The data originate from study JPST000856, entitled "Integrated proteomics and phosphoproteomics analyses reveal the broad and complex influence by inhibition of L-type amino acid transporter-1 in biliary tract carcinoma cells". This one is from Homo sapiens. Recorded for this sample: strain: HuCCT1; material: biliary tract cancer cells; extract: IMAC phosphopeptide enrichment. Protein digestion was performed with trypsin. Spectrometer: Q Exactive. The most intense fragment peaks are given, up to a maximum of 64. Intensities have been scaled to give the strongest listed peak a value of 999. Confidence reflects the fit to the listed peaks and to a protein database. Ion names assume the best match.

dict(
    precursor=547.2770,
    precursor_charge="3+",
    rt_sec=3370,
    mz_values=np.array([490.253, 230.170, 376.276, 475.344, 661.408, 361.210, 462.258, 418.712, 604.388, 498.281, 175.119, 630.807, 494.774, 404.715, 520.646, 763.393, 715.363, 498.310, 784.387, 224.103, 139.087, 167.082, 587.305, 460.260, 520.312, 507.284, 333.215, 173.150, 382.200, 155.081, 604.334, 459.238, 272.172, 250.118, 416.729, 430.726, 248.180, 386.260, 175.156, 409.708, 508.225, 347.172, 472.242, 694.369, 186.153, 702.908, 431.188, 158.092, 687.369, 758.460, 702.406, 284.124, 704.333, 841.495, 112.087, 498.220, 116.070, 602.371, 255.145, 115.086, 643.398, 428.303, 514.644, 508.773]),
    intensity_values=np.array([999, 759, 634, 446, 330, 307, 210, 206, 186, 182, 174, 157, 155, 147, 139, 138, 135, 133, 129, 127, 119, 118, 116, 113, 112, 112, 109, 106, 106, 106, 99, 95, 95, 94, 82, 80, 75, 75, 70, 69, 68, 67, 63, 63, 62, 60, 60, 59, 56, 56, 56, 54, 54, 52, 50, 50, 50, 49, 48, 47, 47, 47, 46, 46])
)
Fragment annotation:
376.276	y1 +K(tmt)
475.344	y2 +V
604.388	y3 +E
661.408	y4 +G
758.460	y5 +P
361.210	b1 +(tmt)-M
490.253	b2 +E
587.305	b3 +P
715.363	b4 +Q
643.398	y4-18
472.242	b2-18
784.387	b5-98
333.215	a1
462.258	a2
687.369	a4
155.081	PG internal
284.124	PGE internal
230.170	whole tag
Plausible peptides:
1) (tmt)-MEPQS(ph)PGEVK(tmt)	99%
Mods: a TMT 6/10/11-plex tag on the N-terminus, phosphorylation on S5 and a TMT 6/10/11-plex tag on K10
Molecular formula: C62[13C]8H117N14[15N]2O24PS
Precursor mass error: -0.1 ppm
Bonds covered: 9 of 9
Organism: Homo sapiens